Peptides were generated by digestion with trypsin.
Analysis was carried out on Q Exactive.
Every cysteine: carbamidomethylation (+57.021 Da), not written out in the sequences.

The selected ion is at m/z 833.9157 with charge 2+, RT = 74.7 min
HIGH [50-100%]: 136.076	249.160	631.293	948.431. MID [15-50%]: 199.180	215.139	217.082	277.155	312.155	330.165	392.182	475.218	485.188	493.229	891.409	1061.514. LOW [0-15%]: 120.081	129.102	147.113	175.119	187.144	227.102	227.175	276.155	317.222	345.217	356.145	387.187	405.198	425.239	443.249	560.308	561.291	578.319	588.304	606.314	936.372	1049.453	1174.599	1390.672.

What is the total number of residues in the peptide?
It contains 14 residues.

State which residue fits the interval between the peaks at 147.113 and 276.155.
Observed 129.042, residue mass 129.043, matched to glutamate (E).

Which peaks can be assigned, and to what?
147.11 is y1 +K, 276.16 is y2 +E, 405.20 is y3 +E, 631.29 is y5 +PE, 891.41 is y7 +PY, 948.43 is y8 +G, 1061.51 is y9 +I, 1174.60 is y10 +L, 1390.67 is y12 +DT, 277.16 is b2 +YL, 392.18 is b3 +D, 493.23 is b4 +T, 606.31 is b5 +L, 129.10 is y1-H2O, 387.19 is y3-H2O, 475.22 is b4-H2O, 588.30 is b5-H2O, 249.16 is a2, 578.32 is a5, 187.14 is TL-CO internal, 199.18 is LI-CO internal, 215.14 is TL internal, 217.08 is DT internal, 227.10 is PE internal, 227.18 is LI internal, 312.16 is LDT-H2O internal, 330.17 is LDT internal, 356.15 is PEE internal, 443.25 is LDTL internal, 485.19 is PEEE internal, 136.08 is Imm-Y

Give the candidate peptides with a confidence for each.
YLDTLIGPYPEEEK
Posterior probability: 99%

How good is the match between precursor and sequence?
m/z calculated: 833.9142. Resulting error: +1.8 ppm.

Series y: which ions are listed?
y1, y2, y3, y5, y7, y8, y9, y10 and y12.